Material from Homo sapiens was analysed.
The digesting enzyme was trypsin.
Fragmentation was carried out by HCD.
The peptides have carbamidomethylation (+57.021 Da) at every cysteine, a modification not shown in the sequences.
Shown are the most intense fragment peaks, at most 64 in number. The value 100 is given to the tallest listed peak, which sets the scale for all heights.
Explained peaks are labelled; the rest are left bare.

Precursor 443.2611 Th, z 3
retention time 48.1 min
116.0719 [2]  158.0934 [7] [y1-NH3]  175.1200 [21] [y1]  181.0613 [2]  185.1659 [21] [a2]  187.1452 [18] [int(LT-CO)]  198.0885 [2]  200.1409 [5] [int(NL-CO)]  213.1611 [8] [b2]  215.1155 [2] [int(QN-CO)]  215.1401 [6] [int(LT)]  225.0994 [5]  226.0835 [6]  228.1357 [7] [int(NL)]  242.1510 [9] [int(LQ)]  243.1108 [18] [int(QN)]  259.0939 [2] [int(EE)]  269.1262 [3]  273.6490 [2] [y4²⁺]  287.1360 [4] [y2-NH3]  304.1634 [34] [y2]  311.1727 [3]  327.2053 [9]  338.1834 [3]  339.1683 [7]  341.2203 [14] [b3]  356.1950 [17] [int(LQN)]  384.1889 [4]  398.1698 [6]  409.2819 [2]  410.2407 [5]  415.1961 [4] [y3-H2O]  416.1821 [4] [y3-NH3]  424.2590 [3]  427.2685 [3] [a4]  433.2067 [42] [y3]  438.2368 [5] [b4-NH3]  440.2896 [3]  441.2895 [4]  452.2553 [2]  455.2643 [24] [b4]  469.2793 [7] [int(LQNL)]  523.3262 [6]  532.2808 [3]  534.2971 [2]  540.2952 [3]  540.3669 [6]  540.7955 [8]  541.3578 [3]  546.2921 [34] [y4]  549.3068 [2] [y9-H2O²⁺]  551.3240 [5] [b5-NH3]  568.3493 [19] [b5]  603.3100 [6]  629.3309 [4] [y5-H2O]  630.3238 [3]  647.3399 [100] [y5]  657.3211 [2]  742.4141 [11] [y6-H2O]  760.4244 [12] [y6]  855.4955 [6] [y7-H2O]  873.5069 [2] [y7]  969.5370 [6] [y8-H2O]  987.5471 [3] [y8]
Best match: VLQNLLTIEER
Confidence: very strong, 99%
Other possibilities: nothing close
Error: +8.1 ppm; Protein's organism: Homo sapiens; Stretches of unproven order: V1-L2